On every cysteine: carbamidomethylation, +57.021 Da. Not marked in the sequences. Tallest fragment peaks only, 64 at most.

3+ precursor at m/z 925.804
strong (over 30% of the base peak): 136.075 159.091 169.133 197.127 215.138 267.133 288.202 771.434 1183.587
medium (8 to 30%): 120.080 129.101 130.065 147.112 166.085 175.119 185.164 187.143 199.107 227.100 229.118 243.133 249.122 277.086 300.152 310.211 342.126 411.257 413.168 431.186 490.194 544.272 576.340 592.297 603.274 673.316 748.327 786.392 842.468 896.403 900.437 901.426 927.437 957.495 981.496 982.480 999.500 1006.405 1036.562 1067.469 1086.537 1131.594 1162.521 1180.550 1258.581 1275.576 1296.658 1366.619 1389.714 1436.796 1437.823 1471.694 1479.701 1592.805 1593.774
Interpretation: ELGISEEHN[Deamidated]GIWILPEDAPIGTDIR
Confidence: 0.70
Lower-ranked matches: something else, probability 0.30
Observed mass: 2774.390 Da
Peak labels:
m/z 159.091: immonium W
m/z 175.119: y1
m/z 199.107: internal-PE-CO
m/z 215.138: a2
m/z 227.100: internal-PE
m/z 229.118: internal-DI
m/z 243.133: b2
m/z 288.202: y2
m/z 300.152: b3
m/z 342.126: internal-PED
m/z 413.168: internal-PEDA
m/z 544.272: y5-NH3
m/z 592.297: y11^2
m/z 771.434: y7
m/z 842.468: y8
m/z 901.426: b16-NH3^2
m/z 957.495: y9
m/z 1067.469: b10
m/z 1086.537: y10
m/z 1162.521: b11-H2O
m/z 1180.550: b11
m/z 1183.587: y11
m/z 1296.658: y12
m/z 1366.619: b12
m/z 1479.701: b13
m/z 1592.805: b14

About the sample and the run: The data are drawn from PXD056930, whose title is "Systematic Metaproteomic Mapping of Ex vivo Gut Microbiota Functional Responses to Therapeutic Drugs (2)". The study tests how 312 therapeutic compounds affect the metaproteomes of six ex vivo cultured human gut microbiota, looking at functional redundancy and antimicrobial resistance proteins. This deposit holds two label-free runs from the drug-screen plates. Conditions of this sample: organism: human gut metagenome; material: feces (ex vivo cultured gut microbiota). The protease used was trypsin. Instrument = Orbitrap Exploris 480; fragmentation = HCD.